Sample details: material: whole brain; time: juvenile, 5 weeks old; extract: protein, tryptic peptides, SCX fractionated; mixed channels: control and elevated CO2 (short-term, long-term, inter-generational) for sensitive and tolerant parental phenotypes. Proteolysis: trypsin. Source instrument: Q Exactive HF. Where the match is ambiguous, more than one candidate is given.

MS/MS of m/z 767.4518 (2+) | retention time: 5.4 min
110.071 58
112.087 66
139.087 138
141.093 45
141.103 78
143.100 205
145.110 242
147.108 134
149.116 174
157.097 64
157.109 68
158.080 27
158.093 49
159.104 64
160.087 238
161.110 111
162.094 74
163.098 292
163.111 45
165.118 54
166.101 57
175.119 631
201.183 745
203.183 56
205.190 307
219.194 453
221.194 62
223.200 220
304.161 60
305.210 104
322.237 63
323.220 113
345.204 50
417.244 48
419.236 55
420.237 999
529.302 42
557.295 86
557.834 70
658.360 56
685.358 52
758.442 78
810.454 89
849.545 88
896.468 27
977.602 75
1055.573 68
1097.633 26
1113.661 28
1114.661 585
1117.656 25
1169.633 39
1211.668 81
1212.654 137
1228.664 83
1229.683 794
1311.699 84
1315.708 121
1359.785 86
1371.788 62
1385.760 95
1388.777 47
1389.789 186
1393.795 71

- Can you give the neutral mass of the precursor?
  The neutral mass is 1532.889 Da, from (m/z − 1.00728) × 2.

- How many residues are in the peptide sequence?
  7 residues in total.

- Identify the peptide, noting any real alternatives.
  [iTRAQ8plex]-DHQK[iTRAQ8plex]LER [very strong, 99%]

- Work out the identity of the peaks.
    110.071 Imm-H
  112.087 Imm-R-17
  157.109 y1-18
  158.093 y1-17
  175.119 y1
  304.161 y2
  305.210 tag ion
  417.244 y3
  420.237 b1
  529.302 a2
  557.295 b2
  557.834 y6^2
  685.358 b3
  758.442 parent-18^2
  849.545 y4
  977.602 y5
  1097.633 y6-17
  1114.661 y6
  1117.656 b4
  1359.785 b6